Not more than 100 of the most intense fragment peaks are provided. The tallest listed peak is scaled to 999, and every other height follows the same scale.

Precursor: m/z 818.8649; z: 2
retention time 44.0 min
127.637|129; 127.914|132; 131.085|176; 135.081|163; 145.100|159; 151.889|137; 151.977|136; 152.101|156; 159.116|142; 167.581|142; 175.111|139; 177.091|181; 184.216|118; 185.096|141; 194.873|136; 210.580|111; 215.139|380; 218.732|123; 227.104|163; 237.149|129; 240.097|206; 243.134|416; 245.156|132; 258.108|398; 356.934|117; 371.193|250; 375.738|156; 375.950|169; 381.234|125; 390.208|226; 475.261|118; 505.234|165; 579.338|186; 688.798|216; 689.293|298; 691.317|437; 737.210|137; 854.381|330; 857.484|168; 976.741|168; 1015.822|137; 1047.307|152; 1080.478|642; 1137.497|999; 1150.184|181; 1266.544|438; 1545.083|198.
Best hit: IEQEGPEYWDRNT (99%)
Modifications: none; Precursor error: -0.8 ppm; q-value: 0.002; Species: Homo sapiens
Ions assigned: 215.139 -> a_2, 227.104 -> int(PE), 240.097 -> int(EQ-18), 243.134 -> b_2, 258.108 -> int(EQ), 371.193 -> b_3, 390.208 -> y_3, 505.234 -> y_4, 688.798 -> y_11-18(2+), 689.293 -> y_11-17(2+), 691.317 -> y_5, 854.381 -> y_6, 1080.478 -> y_8, 1137.497 -> y_9, 1266.544 -> y_10

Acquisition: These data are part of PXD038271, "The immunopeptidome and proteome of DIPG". Species: Homo sapiens. Sample details: strain: SU-DIPG27; material: cultured cells; health: diffuse intrinsic pontine glioma; medium: tumor stem medium; extract: HLA-A2 peptide pull-down (BB7.2); method: Q Exactive Plus, nanoLC-MS/MS DDA. Sample preparation did not include digestion with a protease. Note that fragmentation was by HCD.